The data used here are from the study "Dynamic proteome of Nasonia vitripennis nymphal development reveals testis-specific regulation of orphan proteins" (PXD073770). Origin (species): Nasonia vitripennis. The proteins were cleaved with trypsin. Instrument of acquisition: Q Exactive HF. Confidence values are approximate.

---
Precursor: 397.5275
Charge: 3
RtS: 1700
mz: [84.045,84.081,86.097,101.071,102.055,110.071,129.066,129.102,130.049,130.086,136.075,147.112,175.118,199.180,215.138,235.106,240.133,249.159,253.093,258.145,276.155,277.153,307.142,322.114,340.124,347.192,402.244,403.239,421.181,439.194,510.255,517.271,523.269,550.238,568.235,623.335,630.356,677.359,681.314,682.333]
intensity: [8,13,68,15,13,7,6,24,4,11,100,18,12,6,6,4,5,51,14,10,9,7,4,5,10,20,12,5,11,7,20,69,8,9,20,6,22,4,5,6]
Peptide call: DHSVELYAEK 0.99
Modified residues: none
Calculated mass: 1189.5615 Da
Mass error: -0.7 ppm
Cleavages seen: 8 of 9
Annotated peaks:
84.045 → immonium E-H2O
84.081 → immonium K-NH3
86.097 → immonium L/I
102.055 → immonium E
110.071 → immonium H
129.102 → y1-H2O
130.086 → y1-NH3
136.075 → immonium Y
147.112 → y1
235.106 → YA internal
249.159 → LY-CO internal
253.093 → b2
258.145 → y2-H2O
276.155 → y2
277.153 → LY internal
322.114 → b3-H2O
340.124 → b3
347.192 → y3
421.181 → b4-H2O
439.194 → b4
510.255 → y4
568.235 → b5
623.335 → y5
681.314 → b6